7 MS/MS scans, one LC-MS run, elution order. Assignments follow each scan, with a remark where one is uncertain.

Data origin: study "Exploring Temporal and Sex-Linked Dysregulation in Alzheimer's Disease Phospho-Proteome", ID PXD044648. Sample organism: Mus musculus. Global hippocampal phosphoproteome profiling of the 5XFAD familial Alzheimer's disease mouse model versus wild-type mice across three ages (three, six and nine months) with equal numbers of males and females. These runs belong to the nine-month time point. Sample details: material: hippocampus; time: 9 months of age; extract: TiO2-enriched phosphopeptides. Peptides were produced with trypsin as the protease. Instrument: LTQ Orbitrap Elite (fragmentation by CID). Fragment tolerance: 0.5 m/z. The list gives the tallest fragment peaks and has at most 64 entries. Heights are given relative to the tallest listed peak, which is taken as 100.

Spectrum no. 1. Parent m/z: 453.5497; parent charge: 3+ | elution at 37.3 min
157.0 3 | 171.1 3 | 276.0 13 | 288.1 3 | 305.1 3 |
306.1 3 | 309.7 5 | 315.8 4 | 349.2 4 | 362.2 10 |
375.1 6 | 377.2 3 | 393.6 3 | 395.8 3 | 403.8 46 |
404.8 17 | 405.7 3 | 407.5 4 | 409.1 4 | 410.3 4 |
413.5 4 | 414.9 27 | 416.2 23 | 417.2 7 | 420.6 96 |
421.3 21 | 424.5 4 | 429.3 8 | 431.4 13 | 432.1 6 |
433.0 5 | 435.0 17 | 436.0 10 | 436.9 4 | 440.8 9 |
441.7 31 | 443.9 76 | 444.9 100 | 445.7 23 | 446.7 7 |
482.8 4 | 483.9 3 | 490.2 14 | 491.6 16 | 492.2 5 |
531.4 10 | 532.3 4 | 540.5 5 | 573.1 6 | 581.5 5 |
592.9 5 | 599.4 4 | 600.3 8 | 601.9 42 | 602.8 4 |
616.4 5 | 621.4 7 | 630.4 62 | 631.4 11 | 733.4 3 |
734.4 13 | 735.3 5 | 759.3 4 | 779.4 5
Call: VGGYATSPSS(ph)PKK, 0.80 / VGGYATSPS(ph)SPKK, 0.10
These differ only in where the modification sits.
Peak assignments for the leading candidate: 157.0 b2, 362.2 y6^2, 377.2 b4, 421.3 precursor-H3PO4^3, 491.6 y9^2, 531.4 b6-H2O, 532.3 b6-H2O iso1, 601.9 y11^2, 630.4 y12^2, 733.4 b8

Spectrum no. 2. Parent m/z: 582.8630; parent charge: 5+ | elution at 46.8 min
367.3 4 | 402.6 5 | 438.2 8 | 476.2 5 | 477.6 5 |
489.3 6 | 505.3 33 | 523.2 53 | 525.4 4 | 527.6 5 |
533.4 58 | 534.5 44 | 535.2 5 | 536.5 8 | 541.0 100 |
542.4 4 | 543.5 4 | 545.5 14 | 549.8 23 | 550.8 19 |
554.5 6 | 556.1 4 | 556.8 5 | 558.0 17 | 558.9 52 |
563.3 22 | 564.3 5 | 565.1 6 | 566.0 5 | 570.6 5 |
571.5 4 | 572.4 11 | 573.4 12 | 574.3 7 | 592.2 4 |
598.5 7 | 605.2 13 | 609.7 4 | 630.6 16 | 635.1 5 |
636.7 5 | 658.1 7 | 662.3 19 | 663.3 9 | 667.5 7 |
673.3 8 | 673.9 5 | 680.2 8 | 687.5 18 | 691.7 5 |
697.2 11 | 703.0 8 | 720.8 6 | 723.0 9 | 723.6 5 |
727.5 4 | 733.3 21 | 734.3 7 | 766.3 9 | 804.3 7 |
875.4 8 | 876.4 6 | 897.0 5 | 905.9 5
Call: KAEGAGTEEEGT(ph)PKESEPQAAADATEVK, 0.60 / KAEGAGT(ph)EEEGTPKESEPQAAADATEVK, 0.25 / KAEGAGTEEEGTPKES(ph)EPQAAADATEVK, 0.10
These differ only in where the modification sits.
Peak assignments for the leading candidate: 476.2 y4, 563.3 precursor-H3PO4^5, 662.3 y6, 663.3 y6 iso1, 733.3 y7 or b14^2, 766.3 y21^3, 804.3 y8, 875.4 y9

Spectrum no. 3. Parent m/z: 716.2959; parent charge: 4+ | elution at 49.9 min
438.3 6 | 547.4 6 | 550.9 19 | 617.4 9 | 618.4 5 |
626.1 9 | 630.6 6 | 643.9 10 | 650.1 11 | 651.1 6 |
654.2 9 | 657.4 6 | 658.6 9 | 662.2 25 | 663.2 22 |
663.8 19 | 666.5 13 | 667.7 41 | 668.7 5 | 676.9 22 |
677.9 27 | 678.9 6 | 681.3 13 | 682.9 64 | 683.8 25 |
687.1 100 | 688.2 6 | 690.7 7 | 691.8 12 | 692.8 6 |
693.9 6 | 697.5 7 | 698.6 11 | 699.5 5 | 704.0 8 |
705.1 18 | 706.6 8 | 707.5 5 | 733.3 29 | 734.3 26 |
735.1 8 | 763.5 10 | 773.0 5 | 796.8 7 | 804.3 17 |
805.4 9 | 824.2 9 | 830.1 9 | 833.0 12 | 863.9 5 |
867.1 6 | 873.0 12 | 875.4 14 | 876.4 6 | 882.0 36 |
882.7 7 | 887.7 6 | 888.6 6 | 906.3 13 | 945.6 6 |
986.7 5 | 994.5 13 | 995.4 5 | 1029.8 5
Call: AEGAGT(ph)EEEGT(ph)PKESEPQAAADATEVK, 0.65 / AEGAGTEEEGT(ph)PKES(ph)EPQAAADATEVK, 0.15 / AEGAGT(ph)EEEGTPKES(ph)EPQAAADATEVK, 0.10
These differ only in where the modification sits.
Peak assignments for the leading candidate: 547.4 y5, 550.9 y11^2, 658.6 y13^2, 662.2 y6, 691.8 precursor-H3PO4^4, 733.3 y7, 804.3 y8, 805.4 y8 iso1, 833.0 b16-H3PO4^2, 875.4 y9, 876.4 y9 iso1, 882.0 b16^2, 994.5 b18^2, 1029.8 b19^2

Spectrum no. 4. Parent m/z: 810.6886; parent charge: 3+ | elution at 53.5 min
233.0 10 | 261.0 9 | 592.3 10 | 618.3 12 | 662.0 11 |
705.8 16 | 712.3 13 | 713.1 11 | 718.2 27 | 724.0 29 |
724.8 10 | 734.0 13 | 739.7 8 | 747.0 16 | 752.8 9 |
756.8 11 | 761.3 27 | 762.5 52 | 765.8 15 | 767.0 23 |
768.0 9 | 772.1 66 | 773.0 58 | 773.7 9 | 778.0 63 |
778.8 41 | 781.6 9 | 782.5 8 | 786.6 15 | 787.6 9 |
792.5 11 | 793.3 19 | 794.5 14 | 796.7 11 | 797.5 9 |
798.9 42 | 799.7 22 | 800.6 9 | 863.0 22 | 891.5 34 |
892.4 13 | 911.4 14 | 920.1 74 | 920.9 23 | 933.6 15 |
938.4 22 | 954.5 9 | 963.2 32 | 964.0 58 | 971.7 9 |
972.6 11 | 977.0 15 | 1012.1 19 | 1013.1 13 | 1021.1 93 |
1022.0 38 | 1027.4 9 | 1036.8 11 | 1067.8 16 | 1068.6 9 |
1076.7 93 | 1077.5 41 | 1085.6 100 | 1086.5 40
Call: LFEDSGGNSGGSGGGGRPTLSS(ph)PEK, 0.65 / LFEDSGGNSGGSGGGGRPTLS(ph)SPEK, 0.25 / LFEDSGGNSGGSGGGGRPT(ph)LSSPEK, 0.05
These differ only in where the modification sits.
Peak assignments for the leading candidate: 261.0 b2, 662.0 y13^2, 724.0 y23^3, 734.0 y15^2, 747.0 b17^2, 756.8 y17-H3PO4^2, 762.5 y16^2, 778.0 precursor-H3PO4^3, 863.0 y18^2, 891.5 y19^2, 920.1 y20^2, 963.2 y21^2, 964.0 b10, 971.7 y22-H3PO4^2, 1021.1 b11 or y22^2, 1085.6 y23^2

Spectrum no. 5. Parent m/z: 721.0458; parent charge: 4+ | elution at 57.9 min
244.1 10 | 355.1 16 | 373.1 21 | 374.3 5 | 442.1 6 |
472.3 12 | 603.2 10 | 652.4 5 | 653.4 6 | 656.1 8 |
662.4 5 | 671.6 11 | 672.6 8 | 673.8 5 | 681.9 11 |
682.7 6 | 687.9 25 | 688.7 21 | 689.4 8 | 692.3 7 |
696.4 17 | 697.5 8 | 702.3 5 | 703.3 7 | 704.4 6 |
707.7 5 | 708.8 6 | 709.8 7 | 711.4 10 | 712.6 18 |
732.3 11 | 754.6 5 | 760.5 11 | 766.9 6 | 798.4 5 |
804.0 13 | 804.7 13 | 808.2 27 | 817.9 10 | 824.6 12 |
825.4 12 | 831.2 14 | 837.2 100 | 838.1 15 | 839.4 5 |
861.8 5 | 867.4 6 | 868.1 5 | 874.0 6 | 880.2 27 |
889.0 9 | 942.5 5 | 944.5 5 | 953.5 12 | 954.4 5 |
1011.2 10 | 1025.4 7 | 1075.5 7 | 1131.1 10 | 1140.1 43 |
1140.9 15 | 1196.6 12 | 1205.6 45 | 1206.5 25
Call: ETQT(ph)PLATHQSEEDEEDEEMVEPK, 0.60 / ETQTPLATHQS(ph)EEDEEDEEMVEPK, 0.15 / ET(ph)QTPLATHQSEEDEEDEEMVEPK, 0.15 / ETQTPLAT(ph)HQSEEDEEDEEMVEPK, 0.05
These differ only in where the modification sits.
Peak assignments for the leading candidate: 244.1 y2, 355.1 y3-H2O, 373.1 y3, 374.3 y3 iso1, 442.1 b4-H3PO4, 472.3 y4, 603.2 y5, 652.4 b6-H3PO4, 653.4 b12-H3PO4^2, 687.9 y17^3, 702.3 b12^2, 711.4 y18^3, 732.3 y6, 766.9 b13^2, 804.7 y13^2, 824.6 b14^2, 889.0 b15^2, 944.5 b16-H2O^2, 953.5 b16^2, 1011.2 b17^2, 1075.5 b18^2, 1131.1 b19-H2O^2, 1140.1 b19^2, 1196.6 b20-H2O^2, 1205.6 b20^2

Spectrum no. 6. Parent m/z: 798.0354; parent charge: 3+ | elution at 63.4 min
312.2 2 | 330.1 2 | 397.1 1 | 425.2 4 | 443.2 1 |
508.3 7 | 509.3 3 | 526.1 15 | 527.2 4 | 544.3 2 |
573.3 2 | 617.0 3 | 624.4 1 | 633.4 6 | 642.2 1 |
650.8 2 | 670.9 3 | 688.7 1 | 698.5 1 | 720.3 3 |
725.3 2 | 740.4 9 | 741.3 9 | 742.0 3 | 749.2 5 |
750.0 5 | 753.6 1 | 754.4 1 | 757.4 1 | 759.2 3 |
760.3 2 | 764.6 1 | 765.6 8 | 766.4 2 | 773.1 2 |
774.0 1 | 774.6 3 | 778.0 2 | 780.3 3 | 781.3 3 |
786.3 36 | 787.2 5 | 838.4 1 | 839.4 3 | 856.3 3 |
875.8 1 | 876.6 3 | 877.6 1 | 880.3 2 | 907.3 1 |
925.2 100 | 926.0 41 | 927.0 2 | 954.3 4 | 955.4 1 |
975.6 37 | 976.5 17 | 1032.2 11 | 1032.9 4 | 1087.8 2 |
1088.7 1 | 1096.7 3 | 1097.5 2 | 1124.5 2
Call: EAELTPENIAAAREES(ph)EPEVK, 0.90
Modifications: phosphorylation on S16
Formula: C97H159N26O42P
Error: +0.0 ppm
Intensity explained: 41%
Bond coverage: 4 of 20
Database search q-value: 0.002
Peak assignments: 425.2 b4-H2O, 526.1 b5-H2O or b10-H2O^2, 925.2 y16^2, 975.6 y17^2, 1032.2 y18^2, 1096.7 y19^2

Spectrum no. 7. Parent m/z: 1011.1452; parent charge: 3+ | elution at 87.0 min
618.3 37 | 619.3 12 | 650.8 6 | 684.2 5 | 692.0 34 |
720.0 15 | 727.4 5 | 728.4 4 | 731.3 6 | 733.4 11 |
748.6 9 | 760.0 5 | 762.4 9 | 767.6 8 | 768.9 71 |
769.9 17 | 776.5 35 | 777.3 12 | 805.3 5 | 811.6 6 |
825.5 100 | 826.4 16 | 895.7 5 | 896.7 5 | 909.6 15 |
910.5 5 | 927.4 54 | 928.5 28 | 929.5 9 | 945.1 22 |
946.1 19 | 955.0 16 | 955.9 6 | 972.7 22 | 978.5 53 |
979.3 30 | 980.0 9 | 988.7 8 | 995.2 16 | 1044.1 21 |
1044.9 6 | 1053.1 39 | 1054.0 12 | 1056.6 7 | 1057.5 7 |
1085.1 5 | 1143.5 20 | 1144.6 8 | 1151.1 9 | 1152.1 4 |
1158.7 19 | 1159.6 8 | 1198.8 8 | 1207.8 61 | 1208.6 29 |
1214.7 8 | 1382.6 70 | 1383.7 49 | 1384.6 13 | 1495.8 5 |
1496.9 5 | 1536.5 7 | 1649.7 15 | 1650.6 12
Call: RRGS(ph)GSVDET(ph)LFALPAASEPVIPSSAEK, 0.30 / RRGS(ph)GS(ph)VDETLFALPAASEPVIPSSAEK, 0.30 / RRGSGS(ph)VDET(ph)LFALPAASEPVIPSSAEK, 0.30
These differ only in where the modification sits.
Peak assignments for the leading candidate: 618.3 y6, 619.3 y6 iso1, 684.2 b12-H3PO4^2, 692.0 y14^2, 720.0 b13-H3PO4^2, 731.3 y7, 733.4 b12^2, 748.6 y15^2, 768.9 b13^2, 776.5 b14-H3PO4^2, 825.5 b14^2, 909.6 b16^2, 927.4 y9, 928.5 y9 iso1, 945.1 b17^2, 978.5 precursor-H3PO4^3, 988.7 b18^2, 1044.1 b19-H2O^2, 1053.1 b19^2, 1056.6 y10, 1143.5 y11, 1144.6 y11 iso1, 1151.1 b21^2, 1158.7 b22-H3PO4^2, 1207.8 b22^2, 1214.7 y12, 1382.6 y14, 1383.7 y14 iso1, 1495.8 y15, 1496.9 y15 iso1, 1536.5 b13, 1649.7 b14, 1650.6 b14 iso1